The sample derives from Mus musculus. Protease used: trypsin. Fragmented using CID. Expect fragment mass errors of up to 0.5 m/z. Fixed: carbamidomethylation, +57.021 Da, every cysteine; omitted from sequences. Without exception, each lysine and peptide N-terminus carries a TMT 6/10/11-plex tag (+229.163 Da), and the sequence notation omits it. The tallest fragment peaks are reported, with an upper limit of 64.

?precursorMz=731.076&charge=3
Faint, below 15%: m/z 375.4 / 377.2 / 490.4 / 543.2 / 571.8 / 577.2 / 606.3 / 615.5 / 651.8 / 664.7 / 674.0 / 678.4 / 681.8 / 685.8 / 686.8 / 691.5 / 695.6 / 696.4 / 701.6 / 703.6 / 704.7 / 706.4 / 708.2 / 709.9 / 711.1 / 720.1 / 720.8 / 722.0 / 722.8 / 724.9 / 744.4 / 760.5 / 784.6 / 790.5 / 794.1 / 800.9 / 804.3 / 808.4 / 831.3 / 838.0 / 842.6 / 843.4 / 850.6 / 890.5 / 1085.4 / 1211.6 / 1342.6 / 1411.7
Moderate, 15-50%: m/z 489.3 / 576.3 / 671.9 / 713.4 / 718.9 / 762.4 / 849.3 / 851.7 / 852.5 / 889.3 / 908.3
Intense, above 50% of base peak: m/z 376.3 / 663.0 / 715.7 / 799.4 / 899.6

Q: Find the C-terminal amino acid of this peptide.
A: That is lysine (K).

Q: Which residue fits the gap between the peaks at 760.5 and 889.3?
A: The residue matching the gap of 128.8 is glutamate (E), residue mass 129.0.

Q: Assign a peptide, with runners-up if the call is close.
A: VSWTGEPVGSISWSIK, probability 0.99

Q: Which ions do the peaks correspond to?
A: 376.3 = y1, 377.2 = y1 isotope, 489.3 = y2, 490.4 = y2 isotope, 543.2 = b8++, 571.8 = b9++, 576.3 = y3, 577.2 = y3 isotope, 606.3 = b10-H2O++, 615.5 = b10++, 651.8 = y10++, 663.0 = b11-H2O++, 671.9 = b11++, 706.4 = b12-H2O++, 715.7 = b12++, 744.4 = y4-H2O, 760.5 = b5, 762.4 = y4, 799.4 = b13-H2O++, 808.4 = b13++, 843.4 = b14-H2O++ or b14-NH3++, 849.3 = y5, 851.7 = b14++, 889.3 = b6, 890.5 = b6 isotope, 899.6 = b15-H2O++, 908.3 = b15++, 1085.4 = b8, 1211.6 = b10-H2O, 1342.6 = b11, 1411.7 = b12-H2O

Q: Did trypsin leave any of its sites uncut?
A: Missed sites: 0.

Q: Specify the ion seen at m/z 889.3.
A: The signal at m/z 889.3 is annotated b6: the first 6 residues (VSWTGE), charge 1+.